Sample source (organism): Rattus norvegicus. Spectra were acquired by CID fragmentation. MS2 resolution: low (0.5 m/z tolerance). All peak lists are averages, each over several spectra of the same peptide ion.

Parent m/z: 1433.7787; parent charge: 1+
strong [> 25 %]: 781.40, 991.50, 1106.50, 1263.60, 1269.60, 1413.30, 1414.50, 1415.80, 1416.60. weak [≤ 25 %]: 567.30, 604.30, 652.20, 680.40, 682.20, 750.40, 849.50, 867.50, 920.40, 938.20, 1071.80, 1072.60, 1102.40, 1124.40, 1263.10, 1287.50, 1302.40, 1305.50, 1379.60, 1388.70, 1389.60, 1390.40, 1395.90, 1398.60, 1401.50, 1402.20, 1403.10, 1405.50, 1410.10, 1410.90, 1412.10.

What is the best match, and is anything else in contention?
VAGSQPITIAWYK (99%)

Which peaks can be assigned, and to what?
567.30 → y4
680.40 → y5
781.40 → y6
849.50 → b9-H2O
867.50 → b9
920.40 → b10-H2O
991.50 → y8
1106.50 → b11-H2O
1263.60 → y11
1269.60 → b12-H2O
1287.50 → b12
1415.80 → precursor-H2O

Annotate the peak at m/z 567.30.
Peak at m/z 567.30, assigned y4: the last 4 residues (AWYK), charge 1+.